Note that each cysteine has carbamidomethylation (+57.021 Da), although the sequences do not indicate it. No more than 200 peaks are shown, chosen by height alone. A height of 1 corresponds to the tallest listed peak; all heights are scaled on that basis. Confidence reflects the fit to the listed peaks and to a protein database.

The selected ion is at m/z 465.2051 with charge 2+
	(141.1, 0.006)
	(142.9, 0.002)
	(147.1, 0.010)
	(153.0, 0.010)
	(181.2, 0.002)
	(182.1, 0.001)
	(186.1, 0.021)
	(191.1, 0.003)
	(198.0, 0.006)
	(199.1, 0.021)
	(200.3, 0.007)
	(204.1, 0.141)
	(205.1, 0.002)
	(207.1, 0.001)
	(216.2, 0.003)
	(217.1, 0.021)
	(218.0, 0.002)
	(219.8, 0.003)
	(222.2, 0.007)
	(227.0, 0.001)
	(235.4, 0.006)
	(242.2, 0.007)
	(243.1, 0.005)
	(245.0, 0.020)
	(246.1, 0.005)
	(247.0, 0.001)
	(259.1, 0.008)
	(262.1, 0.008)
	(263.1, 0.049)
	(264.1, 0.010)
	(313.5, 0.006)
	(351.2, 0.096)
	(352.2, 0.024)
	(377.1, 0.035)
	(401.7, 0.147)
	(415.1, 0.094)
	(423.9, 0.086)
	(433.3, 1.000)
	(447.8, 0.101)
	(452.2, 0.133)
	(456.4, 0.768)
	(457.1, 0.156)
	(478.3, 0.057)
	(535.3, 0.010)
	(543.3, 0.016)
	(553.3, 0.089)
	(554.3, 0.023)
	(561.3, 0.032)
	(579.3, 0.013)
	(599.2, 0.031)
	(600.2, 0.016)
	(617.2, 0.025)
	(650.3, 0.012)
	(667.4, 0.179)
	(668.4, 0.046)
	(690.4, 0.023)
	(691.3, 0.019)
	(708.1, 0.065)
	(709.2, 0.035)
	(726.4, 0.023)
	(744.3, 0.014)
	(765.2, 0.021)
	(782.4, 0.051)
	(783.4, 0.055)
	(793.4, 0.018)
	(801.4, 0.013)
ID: M[+15.9949]DNTTFGK, very strong, 99%
Mods: oxidation on M1
Formula: C38H60N10O15S
Calculated monoisotopic mass: 928.3960 Da
Matched intensity: 51%
Cleavages seen: 7 of 7
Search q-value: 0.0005
Protein match: Protein TANC2 (TANC2, Q9HCD6)
Taxon: Homo sapiens
Order not fixed by the main ion series: none
Fragment ions: 456.4 prec-H2O^2, 667.4 y6, 457.1 prec-NH3^2, 204.1 y2, 452.2 y4, 351.2 y3, 553.3 y5, 478.3 b4, 783.4 b7, 782.4 y7, 263.1 b2, 668.4 y6+i, 377.1 b3, 561.3 b5-H2O, 352.2 y3+i, 554.3 y5+i, 726.4 b6, 186.1 y2-H2O, 245.0 b2-H2O

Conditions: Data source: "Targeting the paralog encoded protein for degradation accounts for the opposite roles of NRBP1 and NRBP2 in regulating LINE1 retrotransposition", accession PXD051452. The specimen is from Homo sapiens. Conditions of this sample: strain: MCF-7; material: cells; extract: immunoprecipitate, in-gel trypsin digest. Enzymatic digestion was performed using trypsin. Low-resolution MS/MS; allow 0.5 m/z on fragment masses.